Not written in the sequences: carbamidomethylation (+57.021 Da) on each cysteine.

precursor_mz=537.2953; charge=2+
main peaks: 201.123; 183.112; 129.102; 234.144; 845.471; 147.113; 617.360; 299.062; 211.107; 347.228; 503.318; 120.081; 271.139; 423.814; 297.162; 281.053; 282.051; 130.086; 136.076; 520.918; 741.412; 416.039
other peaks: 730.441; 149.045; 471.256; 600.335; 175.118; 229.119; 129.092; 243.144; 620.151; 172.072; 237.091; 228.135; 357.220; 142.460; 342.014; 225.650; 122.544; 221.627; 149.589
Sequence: EVDLNGVLSK (confidence 99%)
PTMs: none; Molecular formula: C46H80N12O17; Monoisotopic mass: 1072.5764 Da; Mass error: -0.4 ppm; Bond coverage: 7 of 9; Measured neutral mass: 1072.576 Da
Peak identities: y1 = 147.113, y2 = 234.144, y3 = 347.228, y5 = 503.318, y6 = 617.360, y7 = 730.441, y8 = 845.471, b2 = 229.119, y1-18 = 129.102, y1-17 = 130.086, y6-17 = 600.335, b2-18 = 211.107, a2 = 201.123, int(NG) = 172.072, int(LN) = 228.135, int(NGV) = 271.139

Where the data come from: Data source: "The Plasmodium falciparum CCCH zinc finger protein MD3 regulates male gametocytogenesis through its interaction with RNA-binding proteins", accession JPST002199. Proteins were proteolysed with trypsin. Fragmentation type: HCD.